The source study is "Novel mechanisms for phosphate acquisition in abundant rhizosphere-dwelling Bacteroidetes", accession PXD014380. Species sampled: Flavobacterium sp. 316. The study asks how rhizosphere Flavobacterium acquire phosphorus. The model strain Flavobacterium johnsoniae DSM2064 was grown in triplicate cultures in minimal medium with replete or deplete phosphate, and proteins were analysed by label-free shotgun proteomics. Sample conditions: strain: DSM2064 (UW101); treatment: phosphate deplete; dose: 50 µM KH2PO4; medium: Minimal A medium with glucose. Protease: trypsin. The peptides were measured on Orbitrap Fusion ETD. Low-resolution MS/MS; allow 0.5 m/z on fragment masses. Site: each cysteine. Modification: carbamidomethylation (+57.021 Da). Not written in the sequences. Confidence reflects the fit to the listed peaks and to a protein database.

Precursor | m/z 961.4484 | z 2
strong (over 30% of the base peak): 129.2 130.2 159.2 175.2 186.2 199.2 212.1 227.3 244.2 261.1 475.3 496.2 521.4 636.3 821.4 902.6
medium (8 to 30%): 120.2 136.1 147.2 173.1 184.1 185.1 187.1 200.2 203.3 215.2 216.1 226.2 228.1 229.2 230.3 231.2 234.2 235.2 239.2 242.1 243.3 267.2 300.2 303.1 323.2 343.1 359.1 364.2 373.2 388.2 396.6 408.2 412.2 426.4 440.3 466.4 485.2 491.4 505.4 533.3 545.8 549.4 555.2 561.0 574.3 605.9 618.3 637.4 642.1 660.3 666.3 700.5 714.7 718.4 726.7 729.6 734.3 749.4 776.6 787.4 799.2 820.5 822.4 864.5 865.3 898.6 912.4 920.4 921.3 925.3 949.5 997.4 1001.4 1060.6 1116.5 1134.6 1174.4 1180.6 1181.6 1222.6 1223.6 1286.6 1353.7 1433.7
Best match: IIANHSGM[Oxidation]SMDINNFNK
How sure: 0.65
Alternative assignments: IIANHSGMSM[Oxidation]DINNFNK [0.35]
Same sequence; the site is what is uncertain.
Neutral mass: 1920.882 Da
Labelled peaks, taking the likeliest candidate:
120.2  immonium F
129.2  y1-18
147.2  y1
199.2  a2
227.3  b2
244.2  y2-17
261.1  y2
408.2  y3
412.2  b4
549.4  b5
618.3  y5-18 or b6-18
636.3  y5 or b6
749.4  y6
864.5  y7
1286.6  y11 or b12